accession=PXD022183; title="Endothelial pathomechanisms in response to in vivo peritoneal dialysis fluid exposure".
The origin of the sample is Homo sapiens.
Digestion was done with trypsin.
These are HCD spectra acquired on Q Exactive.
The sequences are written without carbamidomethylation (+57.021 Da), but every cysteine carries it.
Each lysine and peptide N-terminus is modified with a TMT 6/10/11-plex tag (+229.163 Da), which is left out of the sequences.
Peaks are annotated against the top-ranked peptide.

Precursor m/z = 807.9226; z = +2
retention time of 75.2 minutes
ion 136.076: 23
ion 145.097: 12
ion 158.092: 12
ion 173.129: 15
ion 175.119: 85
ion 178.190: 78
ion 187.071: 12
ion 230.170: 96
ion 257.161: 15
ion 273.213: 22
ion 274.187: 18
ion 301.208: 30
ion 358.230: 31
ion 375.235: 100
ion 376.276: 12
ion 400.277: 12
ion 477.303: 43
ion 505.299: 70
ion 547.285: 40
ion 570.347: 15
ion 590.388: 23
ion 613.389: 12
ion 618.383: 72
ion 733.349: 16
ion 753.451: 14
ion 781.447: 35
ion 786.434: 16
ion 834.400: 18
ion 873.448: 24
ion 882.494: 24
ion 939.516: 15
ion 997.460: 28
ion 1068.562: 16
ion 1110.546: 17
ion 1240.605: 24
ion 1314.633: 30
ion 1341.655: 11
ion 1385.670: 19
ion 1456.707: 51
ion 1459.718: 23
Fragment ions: y1 (175.119); y2 (274.187); y3 (375.235); y5 (547.285); y7 (733.349); y8 (834.400); y9 (997.460); y10 (1110.546); y12 (1314.633); b1 (301.208); b2 (358.230); b3 (505.299); b4 (618.383); b5 (781.447); b6 (882.494); b7 (939.516); b8 (1068.562); b10 (1240.605); b11 (1341.655); y1-NH3 (158.092); y2-NH3 (257.161); a1 (273.213); a3 (477.303); a4 (590.388); a5 (753.451); int GE (187.071); immonium Y (136.076); whole tag (230.170)
Hits:
- AGFLYTGEGDTVR | very strong
Modified residues: only the fixed ones
Elemental formula: C69[13C]4H112N17[15N]O23
Calculated monoisotopic mass: 1613.8252 Da
Precursor error: +3.4 ppm
Matched intensity: 76%
Bonds covered: 11 of 12